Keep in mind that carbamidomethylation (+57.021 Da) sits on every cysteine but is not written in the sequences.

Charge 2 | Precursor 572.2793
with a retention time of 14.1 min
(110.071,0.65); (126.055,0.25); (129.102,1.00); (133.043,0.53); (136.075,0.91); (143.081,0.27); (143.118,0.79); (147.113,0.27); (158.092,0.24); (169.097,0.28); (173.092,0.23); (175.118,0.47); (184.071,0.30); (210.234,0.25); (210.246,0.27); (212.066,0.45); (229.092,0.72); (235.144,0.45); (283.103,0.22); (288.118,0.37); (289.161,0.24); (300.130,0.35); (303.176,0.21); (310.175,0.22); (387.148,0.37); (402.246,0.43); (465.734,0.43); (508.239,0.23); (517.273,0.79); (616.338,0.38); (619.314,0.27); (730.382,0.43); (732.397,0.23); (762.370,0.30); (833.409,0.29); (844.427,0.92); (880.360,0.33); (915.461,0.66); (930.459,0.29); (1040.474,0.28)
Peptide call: NNANNVDLNR
Posterior probability: 99%
Monoisotopic mass: 1142.5428 Da; Precursor mass error: +1.0 ppm; Cleavages seen: 8 of 9; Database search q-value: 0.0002
Ion assignments:
m/z 158.092: y1-NH3
m/z 175.118: y1
m/z 212.066: b2-NH3
m/z 229.092: b2
m/z 283.103: b3-NH3
m/z 289.161: y2
m/z 300.130: b3
m/z 402.246: y3
m/z 517.273: y4
m/z 616.338: y5
m/z 730.382: y6
m/z 844.427: y7
m/z 915.461: y8

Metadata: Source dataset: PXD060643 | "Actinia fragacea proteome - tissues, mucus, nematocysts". Origin (species): Actinia fragacea. Sample details: extract: SDT buffer protein extract, trypsin digest. Peptides were generated by digestion with trypsin. Instrument: Q Exactive HF.